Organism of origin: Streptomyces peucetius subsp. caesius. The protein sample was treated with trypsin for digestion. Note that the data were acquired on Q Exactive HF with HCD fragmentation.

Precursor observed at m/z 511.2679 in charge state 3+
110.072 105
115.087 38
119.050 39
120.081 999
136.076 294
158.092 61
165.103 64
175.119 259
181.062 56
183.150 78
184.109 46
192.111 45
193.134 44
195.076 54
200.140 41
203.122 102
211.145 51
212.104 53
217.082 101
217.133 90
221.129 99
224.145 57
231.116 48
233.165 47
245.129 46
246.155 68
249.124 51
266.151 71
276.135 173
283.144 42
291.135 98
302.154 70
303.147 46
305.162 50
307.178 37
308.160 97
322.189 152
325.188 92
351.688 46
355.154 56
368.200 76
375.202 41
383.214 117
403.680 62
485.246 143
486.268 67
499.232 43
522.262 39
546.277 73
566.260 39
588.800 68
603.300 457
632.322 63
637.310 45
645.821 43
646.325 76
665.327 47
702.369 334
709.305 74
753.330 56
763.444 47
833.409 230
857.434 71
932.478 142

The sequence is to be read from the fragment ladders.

With m/z 511.2679 and charge 3+, the precursor has a neutral mass of 1530.782 Da.

y ions read from the C-terminal end; the starting point is water plus a proton (19.018):
y1 175.119: +156.101 = R
y2 246.155: +71.036 = A
y3 383.214: +137.059 = H
y4 546.277: +163.063 = Y
y5 603.300: +57.023 = G
y6 702.369: +99.069 = V
y7 833.409: +131.040 = M
y8 932.478: +99.069 = V
From the last y ion to the whole peptide (MH+): 599.31 = an unresolved gap

b fragments, read from the N-terminus, starting with one proton (1.007):
b2 212.104: +211.097 = a gap consistent with N + P
b3 325.188: +113.084 = L/I

b 325.188 plus y 932.478 differs from the neutral mass plus two protons by 275.13 = a gap consistent with F + Q, or K + M(+15.99)

Together the steps give [211.097 Da]L[275.13 Da]VMVGYHAR, with each open stretch written as its mass. Any L could be I.

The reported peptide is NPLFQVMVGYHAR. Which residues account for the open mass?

NP weighs 211.096, for the gap of 211.097.
FQ weighs 275.127, for the gap of 275.13.
Calculated mass 1530.777 Da; observed 1530.782 Da.

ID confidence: 0.99
Peak labels:
m/z 110.07: H immonium
m/z 120.08: F immonium
m/z 136.08: Y immonium
m/z 158.09: y1-NH3
m/z 175.12: y1
m/z 183.15: internal PL-CO
m/z 184.11: a2
m/z 192.11: y3++
m/z 195.08: b2-NH3
m/z 203.12: internal VM-CO
m/z 211.15: internal PL
m/z 212.10: b2
m/z 231.12: internal VM
m/z 246.16: y2
m/z 276.14: internal FQ
m/z 302.15: y5++
m/z 307.18: b3-H2O
m/z 308.16: b3-NH3
m/z 325.19: b3
m/z 351.69: y6++
m/z 375.20: internal FQV
m/z 383.21: y3
m/z 486.27: internal PLFQ
m/z 522.26: y9-NH3++
m/z 546.28: y4
m/z 603.30: y5
m/z 702.37: y6
m/z 833.41: y7
m/z 932.48: y8